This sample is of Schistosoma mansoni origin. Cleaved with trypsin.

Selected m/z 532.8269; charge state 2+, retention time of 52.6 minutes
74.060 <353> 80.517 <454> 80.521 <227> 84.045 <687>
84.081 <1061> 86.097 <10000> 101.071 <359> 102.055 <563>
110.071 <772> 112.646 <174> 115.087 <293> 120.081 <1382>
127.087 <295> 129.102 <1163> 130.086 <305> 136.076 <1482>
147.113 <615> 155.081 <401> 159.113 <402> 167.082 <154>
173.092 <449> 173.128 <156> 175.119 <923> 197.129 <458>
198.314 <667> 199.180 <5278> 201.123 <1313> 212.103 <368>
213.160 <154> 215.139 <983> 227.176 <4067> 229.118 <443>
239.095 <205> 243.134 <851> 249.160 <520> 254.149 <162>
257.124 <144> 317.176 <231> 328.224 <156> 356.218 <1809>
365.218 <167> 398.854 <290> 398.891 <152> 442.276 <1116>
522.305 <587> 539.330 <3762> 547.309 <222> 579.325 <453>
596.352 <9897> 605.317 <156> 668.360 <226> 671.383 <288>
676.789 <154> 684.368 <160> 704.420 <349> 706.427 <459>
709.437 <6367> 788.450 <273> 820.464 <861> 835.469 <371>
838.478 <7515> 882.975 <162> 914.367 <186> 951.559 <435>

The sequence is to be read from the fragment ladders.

At charge 2+, a precursor m/z of 532.8269 gives a neutral mass of 1063.639 Da.

Reading from the C-terminal end, the y series starts at water plus a proton (19.018):
y1 175.119: +156.101 = R
y? 442.276: +267.157 = an unread stretch
y? 539.330: +97.054 = P
y? 596.352: +57.022 = G
y? 709.437: +113.085 = L/I
y? 838.478: +129.041 = E
y? 951.559: +113.081 = L/I
From the last y ion to the whole peptide (MH+): 113.09 = L/I

Reading from the N-terminal end, the b series starts at a proton (1.007):
b2 227.176: +226.169 = perhaps L/I + L/I
b3 356.218: +129.042 = E

Combined: LLELGP(267.157 Da)R. These steps give only the mass of each gap. Each L may be isoleucine.

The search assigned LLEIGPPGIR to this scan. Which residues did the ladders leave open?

The gap of 267.157 is PGI, calculated 267.158.
The peptide's calculated mass is 1063.639 Da.

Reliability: confident, 99%
Matched peaks:
175.119	y1
442.276	y4
539.330	y5
596.352	y6
709.437	y7
838.478	y8
951.559	y9
227.176	b2
356.218	b3
522.305	y5-NH3
579.325	y6-NH3
820.464	y8-H2O
199.180	a2
328.224	a3
127.087	int GP-CO
155.081	int GP
215.139	int LE-CO
243.134	int LE
365.218	int IGPP
84.045	imm E-H2O
86.097	imm L/I
102.055	imm E